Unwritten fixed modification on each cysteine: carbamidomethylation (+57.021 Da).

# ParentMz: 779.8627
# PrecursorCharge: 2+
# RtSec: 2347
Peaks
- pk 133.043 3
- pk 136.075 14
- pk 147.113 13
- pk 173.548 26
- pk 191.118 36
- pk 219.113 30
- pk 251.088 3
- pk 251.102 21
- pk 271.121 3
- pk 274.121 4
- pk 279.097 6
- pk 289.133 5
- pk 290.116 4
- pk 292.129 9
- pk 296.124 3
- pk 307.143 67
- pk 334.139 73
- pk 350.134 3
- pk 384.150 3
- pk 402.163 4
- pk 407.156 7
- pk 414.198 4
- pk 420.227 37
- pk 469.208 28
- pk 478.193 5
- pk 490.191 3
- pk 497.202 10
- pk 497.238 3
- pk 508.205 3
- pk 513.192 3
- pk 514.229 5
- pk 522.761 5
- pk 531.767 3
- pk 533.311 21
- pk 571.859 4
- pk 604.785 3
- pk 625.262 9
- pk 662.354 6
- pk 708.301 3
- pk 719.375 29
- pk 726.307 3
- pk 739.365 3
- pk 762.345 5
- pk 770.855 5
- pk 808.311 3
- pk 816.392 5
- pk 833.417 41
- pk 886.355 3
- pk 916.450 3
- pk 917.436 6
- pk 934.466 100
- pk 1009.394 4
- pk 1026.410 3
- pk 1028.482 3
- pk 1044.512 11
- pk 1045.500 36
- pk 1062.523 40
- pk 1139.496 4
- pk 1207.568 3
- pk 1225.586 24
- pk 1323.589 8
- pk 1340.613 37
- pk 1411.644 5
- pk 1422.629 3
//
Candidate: FADYQTNGEIICK
ID confidence: 99%
PTMs: only the fixed ones
Theoretical neutral mass: 1557.7133 Da
Intensity explained: 92%
Backbone bonds with an ion: 12 of 12
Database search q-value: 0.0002
Taxon: Mus musculus
Precursor neutral mass: 1557.711 Da
Order not shown by the fragments: none
Marked peaks: 133.043 -> C(cam) immonium, 136.075 -> Y immonium, 147.113 -> y(1), 191.118 -> a(2), 219.113 -> b(2), 251.102 -> int DY-CO, 274.121 -> int IC, 279.097 -> int DY, 289.133 -> y(2)-H2O, 290.116 -> y(2)-NH3, 292.129 -> int YQ, 307.143 -> y(2), 334.139 -> b(3), 350.134 -> int ADY, 402.163 -> int TNGE, 407.156 -> int DYQ, 414.198 -> int NGEI, 420.227 -> y(3), 469.208 -> a(4), 478.193 -> int ADYQ, 497.202 -> b(4), 508.205 -> int DYQT, 522.761 -> y(9)-H2O++, 531.767 -> y(9)++, 533.311 -> y(4), 604.785 -> y(10)-NH3++, 625.262 -> b(5), 662.354 -> y(5), 708.301 -> b(6)-H2O, 719.375 -> y(6), 726.307 -> b(6), 770.855 -> p-H2O++, 816.392 -> y(7)-NH3, 833.417 -> y(7), 916.450 -> y(8)-H2O, 917.436 -> y(8)-NH3, 934.466 -> y(8), 1009.394 -> b(9)-NH3, 1026.410 -> b(9), 1044.512 -> y(9)-H2O, 1045.500 -> y(9)-NH3, 1062.523 -> y(9), 1139.496 -> b(10), 1207.568 -> y(10)-H2O, 1225.586 -> y(10), 1323.589 -> y(11)-NH3, 1340.613 -> y(11), 1411.644 -> y(12)

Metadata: The specimen is from Mus musculus. The study tests whether monoclonal anti-citrullinated protein antibodies from rheumatoid arthritis patients are pathogenic or protective in mouse arthritis models. For this dataset, proteins from LPS-stimulated mouse macrophages were immunoprecipitated with biotinylated monoclonal antibodies (E4, the L2 antibody and the E4 mutant) to compare which proteins each antibody binds. Sample conditions: material: macrophage protein extract; treatment: LPS stimulation overnight; dose: 500 ng/ml LPS; extract: immunoprecipitation with biotinylated monoclonal antibody. Cleavage enzyme: trypsin. Note that the data were acquired on Orbitrap Fusion Lumos with HCD fragmentation.